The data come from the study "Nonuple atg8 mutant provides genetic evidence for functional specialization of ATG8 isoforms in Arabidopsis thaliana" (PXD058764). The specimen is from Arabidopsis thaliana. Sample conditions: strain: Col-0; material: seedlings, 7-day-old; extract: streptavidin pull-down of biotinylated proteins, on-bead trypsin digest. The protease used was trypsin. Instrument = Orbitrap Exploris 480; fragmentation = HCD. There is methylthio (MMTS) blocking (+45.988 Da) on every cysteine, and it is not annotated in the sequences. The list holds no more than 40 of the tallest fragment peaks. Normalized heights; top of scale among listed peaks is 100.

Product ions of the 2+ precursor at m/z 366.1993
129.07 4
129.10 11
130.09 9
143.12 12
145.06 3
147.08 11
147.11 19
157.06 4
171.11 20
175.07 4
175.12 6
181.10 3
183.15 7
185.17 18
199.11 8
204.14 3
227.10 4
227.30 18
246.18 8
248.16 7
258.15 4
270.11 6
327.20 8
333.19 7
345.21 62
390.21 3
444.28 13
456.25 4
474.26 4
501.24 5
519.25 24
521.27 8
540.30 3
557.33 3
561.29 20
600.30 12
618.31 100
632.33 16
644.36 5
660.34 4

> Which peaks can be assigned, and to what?
147.11 -> y1 | 248.16 -> y2 | 345.21 -> y3 | 474.26 -> y4 | 561.29 -> y5 | 618.31 -> y6 | 171.11 -> b2 | 258.15 -> b3 | 129.10 -> y1-H2O | 130.09 -> y1-NH3 | 327.20 -> y3-H2O | 456.25 -> y4-H2O | 600.30 -> y6-H2O | 143.12 -> a2 | 145.06 -> int. GS | 181.10 -> int. PT-H2O | 199.11 -> int. PT | 227.10 -> int. EP

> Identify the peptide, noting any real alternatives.
  LGSEPTK | 0.99